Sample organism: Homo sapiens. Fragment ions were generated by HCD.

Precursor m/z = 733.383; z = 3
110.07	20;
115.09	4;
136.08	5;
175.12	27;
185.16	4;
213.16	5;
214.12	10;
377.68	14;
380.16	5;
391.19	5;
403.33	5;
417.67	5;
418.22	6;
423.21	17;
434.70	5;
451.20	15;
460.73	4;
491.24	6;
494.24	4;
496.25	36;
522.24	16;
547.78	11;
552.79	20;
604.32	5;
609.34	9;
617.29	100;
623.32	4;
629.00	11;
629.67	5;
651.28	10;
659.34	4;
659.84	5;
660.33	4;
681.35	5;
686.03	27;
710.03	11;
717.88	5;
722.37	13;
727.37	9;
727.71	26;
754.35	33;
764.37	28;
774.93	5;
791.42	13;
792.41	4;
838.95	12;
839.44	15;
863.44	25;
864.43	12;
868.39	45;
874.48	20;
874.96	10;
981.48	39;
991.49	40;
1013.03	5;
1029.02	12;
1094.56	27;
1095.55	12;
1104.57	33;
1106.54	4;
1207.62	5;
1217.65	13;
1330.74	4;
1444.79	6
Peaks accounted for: y1 +R 175.12; y3 +TD 391.19; y5 +PE 617.29; y6 +H 754.35; y6++ 377.68; y7 +N 868.39; y7++ 434.70; y8 +L 981.48; y8++ 491.24; y9 +L 1094.56; y9++ 547.78; y10 +I 1207.62; y10++ 604.32; y12++ +VQ 717.88; y14++ +EI 838.95; y15++ +A 874.48; b6 451.20; b7 +A 522.24; b8 +E 651.28; b9 +I 764.37; b10 +V 863.44; b11 +Q 991.49; b11++ 496.25; b12 +I 1104.57; b12++ 552.79; b13 +L 1217.65; b13++ 609.34; b14 +L 1330.74; b15 +N 1444.79; b16++ +H 791.42; y11-H2O++ 659.34; y11-NH3++ 659.84; b10-H2O++ 423.21; a2 115.09; p-H2O+++ 727.37; p-NH3+++ 727.71; internal IV-CO 185.16; internal IV 213.16; immonium H 110.07
Rank 1: AAGGGHAEIVQILLNHPETDR
Match confidence: very strong
Modifications: none
Calculated mass: 2197.1240 Da
Source protein: Krev interaction trapped protein 1 (KRIT1, O00522)
Residues: 362-382